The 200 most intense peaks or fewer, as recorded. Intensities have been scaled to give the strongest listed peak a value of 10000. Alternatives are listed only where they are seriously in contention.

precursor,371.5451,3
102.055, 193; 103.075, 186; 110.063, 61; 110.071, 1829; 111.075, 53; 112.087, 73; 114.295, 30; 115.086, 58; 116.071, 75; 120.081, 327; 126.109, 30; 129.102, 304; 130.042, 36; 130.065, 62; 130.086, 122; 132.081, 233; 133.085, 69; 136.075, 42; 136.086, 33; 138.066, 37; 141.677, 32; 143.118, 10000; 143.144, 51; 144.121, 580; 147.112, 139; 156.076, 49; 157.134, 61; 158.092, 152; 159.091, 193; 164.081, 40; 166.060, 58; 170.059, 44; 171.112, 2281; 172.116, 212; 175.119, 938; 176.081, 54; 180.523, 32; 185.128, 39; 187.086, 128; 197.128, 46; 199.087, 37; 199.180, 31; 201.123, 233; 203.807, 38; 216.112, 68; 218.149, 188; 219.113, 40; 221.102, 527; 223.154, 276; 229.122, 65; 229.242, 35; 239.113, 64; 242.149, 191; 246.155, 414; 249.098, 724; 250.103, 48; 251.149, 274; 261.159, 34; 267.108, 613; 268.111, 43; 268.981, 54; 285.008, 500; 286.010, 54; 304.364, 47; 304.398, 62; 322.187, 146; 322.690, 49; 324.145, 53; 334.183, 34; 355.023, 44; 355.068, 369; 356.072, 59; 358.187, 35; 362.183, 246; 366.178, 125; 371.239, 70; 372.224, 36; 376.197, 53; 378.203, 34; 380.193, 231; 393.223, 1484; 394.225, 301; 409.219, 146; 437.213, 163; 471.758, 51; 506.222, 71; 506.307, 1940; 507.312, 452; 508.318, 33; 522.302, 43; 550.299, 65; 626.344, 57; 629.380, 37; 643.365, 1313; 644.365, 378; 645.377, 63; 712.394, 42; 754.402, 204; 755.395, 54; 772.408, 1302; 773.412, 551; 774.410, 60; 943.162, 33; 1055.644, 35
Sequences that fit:
1) GLAVEHLFAR (99%)
Formula: C51H81N15O13
Calculated mass: 1111.6138 Da
Precursor error: -0.3 ppm
Share of listed intensity explained: 84%
Backbone bonds with an ion: 8 of 9
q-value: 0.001
Protein match: Sucrose phosphatase-like domain-containing protein (PCOR1329_LOCUS63888, A0ABN9W7S5)
Protein positions: 134-143
Measured neutral mass: 1111.613 Da
Residues whose order the peaks leave open: G1-L2
Peak identities:
* 143.118 = a2
* 171.112 = b2
* 506.307 = y4
* 110.071 = immonium H
* 393.223 = y3
* 643.365 = y5
* 772.408 = y6
* 175.119 = y1
* 249.098 = EH-H2O internal
* 267.108 = EH internal
* 144.121 = a2 iso1
* 773.412 = y6 iso1
* 507.312 = y4 iso1
* 246.155 = y2
* 644.365 = y5 iso1
* 120.081 = immonium F
* 394.225 = y3 iso1
* 223.154 = HL-CO internal
* 251.149 = HL internal
* 362.183 = EHL-H2O internal
* 380.193 = EHL internal
* 172.116 = b2 iso1
* 754.402 = y6-H2O
* 102.055 = immonium E
* 242.149 = b3
* 437.213 = AVEH internal
* 158.092 = y1-NH3
* 322.187 = y5++
* 366.178 = VEH internal
* 112.087 = immonium R-NH3
* 239.113 = EH-CO internal
* 157.134 = LA-CO internal
* 774.410 = y6 iso2
* 626.344 = y5-NH3
* 111.075 = immonium H iso1
* 376.197 = y3-NH3
* 471.758 = y8++
* 322.690 = y5++ iso1
* 250.103 = EH-H2O internal iso1
* 268.111 = EH internal iso1
* 219.113 = FA internal
* 185.128 = LA internal
* 261.159 = LF internal
* 508.318 = y4 iso2

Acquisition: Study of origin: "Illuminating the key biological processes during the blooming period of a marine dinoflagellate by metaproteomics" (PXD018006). The origin of the sample is Prorocentrum donghaiense. Experimental condition: material: cells (field phytoplankton); setting: coastal sea, dinoflagellate bloom area; extract: tryptic peptides, high-pH reversed-phase fraction. Protease: trypsin. Instrument = Q Exactive HF; fragmentation = HCD.